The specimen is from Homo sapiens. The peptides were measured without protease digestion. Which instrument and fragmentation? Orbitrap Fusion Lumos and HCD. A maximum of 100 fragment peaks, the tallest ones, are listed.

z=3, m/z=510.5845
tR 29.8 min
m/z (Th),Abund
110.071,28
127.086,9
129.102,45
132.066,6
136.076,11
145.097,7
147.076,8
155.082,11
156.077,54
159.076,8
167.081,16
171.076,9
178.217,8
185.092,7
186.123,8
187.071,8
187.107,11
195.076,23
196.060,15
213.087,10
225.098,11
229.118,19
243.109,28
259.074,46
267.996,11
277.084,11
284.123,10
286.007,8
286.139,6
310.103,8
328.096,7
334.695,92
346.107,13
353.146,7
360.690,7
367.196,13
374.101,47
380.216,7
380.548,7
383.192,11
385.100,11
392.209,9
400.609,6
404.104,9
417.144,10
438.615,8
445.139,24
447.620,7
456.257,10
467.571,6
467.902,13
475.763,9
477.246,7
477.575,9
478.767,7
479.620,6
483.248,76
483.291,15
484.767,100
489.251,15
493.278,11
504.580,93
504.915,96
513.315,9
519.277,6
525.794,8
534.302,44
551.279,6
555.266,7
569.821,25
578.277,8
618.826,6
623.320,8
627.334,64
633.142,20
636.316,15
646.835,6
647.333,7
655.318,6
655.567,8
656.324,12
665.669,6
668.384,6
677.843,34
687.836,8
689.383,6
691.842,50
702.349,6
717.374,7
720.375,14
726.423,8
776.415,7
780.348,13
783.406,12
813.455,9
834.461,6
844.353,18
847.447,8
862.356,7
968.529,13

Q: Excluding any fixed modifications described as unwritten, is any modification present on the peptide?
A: Yes. To be listed: oxidation on M2.

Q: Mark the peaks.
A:
110.071  H immonium
156.077  y_1
159.076  internal DA-CO
186.123  internal GK
187.071  internal DA
213.087  b_2-CH4SO
225.098  y_2-H2O
243.109  y_2
259.074  b_2-H2O
277.084  b_2
286.139  internal DAV
334.695  y_6++
374.101  b_3-H2O
380.216  y_11+++
380.548  y_11+++ 13C
392.209  y_7++
445.139  b_4-H2O
456.257  y_8++
467.571  y_13+++
475.763  y_9-H2O++
484.767  y_9++
489.251  prec-CH4SO+++
504.580  prec-H2O+++
504.915  prec-H2O+++ 13C
525.794  y_10-NH3++
534.302  y_10++
569.821  y_11++
618.826  y_12-NH3++
627.334  y_12++
668.384  y_6
687.836  b_13++
691.842  y_13-H2O++
783.406  y_7
844.353  b_8-H2O
862.356  b_8
968.529  y_9

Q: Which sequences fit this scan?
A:
* EM(ox)DAVGKDGRVISH (near certain)